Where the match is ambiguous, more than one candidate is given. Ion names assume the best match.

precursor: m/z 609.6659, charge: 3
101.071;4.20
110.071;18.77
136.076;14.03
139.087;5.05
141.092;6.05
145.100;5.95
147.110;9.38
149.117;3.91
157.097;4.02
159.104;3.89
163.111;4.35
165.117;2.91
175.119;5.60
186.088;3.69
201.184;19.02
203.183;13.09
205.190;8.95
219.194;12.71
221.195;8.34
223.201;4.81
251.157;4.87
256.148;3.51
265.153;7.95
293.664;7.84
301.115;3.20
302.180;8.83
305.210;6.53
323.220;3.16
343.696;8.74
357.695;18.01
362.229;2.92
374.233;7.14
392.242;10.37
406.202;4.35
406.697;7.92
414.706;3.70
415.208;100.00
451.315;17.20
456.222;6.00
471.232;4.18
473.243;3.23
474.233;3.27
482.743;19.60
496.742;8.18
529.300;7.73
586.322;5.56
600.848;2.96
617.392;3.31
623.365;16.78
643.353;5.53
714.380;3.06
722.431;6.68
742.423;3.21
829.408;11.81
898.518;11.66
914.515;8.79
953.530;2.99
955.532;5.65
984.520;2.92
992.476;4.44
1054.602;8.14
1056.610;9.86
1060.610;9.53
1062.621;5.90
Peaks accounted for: 451.315 -> y1 +K(itraq8); 623.365 -> y3 +GN(deam); 722.431 -> y4 +V; 392.242 -> b1 +(itraq8)-S; 529.300 -> b2 +H; 265.153 -> b2++; 586.322 -> b3 +G; 293.664 -> b3++; 714.380 -> b4 +Q; 357.695 -> b4++; 829.408 -> b5 +D; 415.208 -> b5++; 992.476 -> b6 +Y; 496.742 -> b6++; 256.148 -> b2-H2O++; 406.202 -> b5-H2O++; 406.697 -> b5-NH3++; 157.097 -> int(VG); 186.088 -> int(GQ); 301.115 -> int(GQD); 101.071 -> immonium Q; 110.071 -> immonium H; 136.076 -> immonium Y; 305.210 -> intact tag
Suggested sequence: (itraq8)-SHGQDYLVGN(deam)K(itraq8)
Confidence in the match: 0.98
PTMs: an iTRAQ 8-plex tag on the N-terminus, deamidation on N10 and an iTRAQ 8-plex tag on K11
Formula: C66[13C]14H127N21[15N]2O25
Mass error: -1.4 ppm
Share of listed intensity explained: 52%

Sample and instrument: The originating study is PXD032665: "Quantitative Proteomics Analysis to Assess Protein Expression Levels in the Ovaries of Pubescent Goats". The material is from Capra hircus. Sample conditions: strain: Anhui white goat; material: ovary; itraq mix: prepubertal and pubertal ovaries. Cleavage enzyme: trypsin. Acquisition was done on Q Exactive HF.